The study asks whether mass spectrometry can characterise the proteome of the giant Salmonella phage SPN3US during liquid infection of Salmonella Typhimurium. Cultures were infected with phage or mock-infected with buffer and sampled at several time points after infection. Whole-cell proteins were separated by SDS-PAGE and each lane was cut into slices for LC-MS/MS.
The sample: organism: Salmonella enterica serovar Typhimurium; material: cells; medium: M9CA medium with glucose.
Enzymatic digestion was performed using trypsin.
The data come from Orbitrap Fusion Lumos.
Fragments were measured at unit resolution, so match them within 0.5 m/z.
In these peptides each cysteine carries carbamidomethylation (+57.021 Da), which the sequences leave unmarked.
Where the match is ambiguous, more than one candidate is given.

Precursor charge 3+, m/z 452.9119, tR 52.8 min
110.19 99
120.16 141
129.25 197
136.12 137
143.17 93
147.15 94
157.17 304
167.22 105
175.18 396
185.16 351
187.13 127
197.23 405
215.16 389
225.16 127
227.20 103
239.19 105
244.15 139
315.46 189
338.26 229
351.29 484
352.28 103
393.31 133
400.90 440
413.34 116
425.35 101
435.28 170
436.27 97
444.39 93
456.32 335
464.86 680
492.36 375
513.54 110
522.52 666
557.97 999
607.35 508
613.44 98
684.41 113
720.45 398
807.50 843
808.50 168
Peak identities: y1 +R 175.18; y3 +LR 444.39; y6++ +AGE 351.29; y7++ +V 400.90; y8++ +Q 464.86; y9++ +D 522.52; y10++ +A 557.97; y1-H2O 157.17; y6-NH3 684.41; b2-H2O 225.16; a2 215.16
Leading candidate: ELADQVAGELRR (firm)
PTMs: none
Elemental formula: C56H97N19O20
Calculated monoisotopic mass: 1355.7157 Da
Precursor mass error: -1.4 ppm
Share of listed intensity explained: 44%
Cleavages seen: 7 of 11
Measured neutral mass: 1355.714 Da